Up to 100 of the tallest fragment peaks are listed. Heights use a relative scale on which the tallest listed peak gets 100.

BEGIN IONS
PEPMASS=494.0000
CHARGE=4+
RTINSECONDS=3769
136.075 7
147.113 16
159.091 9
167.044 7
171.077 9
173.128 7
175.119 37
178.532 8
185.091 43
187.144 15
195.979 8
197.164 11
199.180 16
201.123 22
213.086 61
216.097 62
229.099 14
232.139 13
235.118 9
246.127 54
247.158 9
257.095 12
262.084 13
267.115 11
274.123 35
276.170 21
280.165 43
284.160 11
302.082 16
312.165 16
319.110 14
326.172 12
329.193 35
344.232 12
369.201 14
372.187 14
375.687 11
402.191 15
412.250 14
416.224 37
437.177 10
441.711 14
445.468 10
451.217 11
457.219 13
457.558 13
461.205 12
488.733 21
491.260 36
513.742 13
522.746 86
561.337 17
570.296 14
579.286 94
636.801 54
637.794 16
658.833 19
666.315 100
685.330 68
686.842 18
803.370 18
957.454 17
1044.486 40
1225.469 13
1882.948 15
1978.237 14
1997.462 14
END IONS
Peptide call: FKSQLPDLSGPHSYSPGR
Estimated probability: 0.99
Molecular formula: C88H133N25O27
Mass error: -4.7 ppm
Intensity explained: 61%
Protein: Ankyrin repeat and LEM domain-containing protein 2 (ANKLE2, Q86XL3)
Location: 882-899
Species: Homo sapiens
Stretches of unproven order: F1-K2, S3-Q4, D7-L8, G10-P11
Peak labels: 136.075 = imm. Y, 173.128 = int LS-CO, 175.119 = y1, 185.091 = int SP, 201.123 = int LS, 213.086 = int PD, 216.097 = int SQ, 232.139 = y2, 235.118 = int PH, 276.170 = b2, 312.165 = y3-NH3, 326.172 = int LPD, 329.193 = y3, 402.191 = y7²⁺, 416.224 = y4, 441.711 = y8-H2O²⁺, 457.219 = y13³⁺, 491.260 = b4, 513.742 = y10-H2O²⁺, 522.746 = y10²⁺, 579.286 = y5, 636.801 = y12²⁺, 666.315 = y6, 685.330 = y13²⁺, 803.370 = y7, 957.454 = y9, 1044.486 = y10

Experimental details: Material from Homo sapiens was analysed. The sample: material: cultured cells; fraction: HILIC fraction 13. The enzyme used for digestion was trypsin. Tandem mass spectra were obtained by HCD.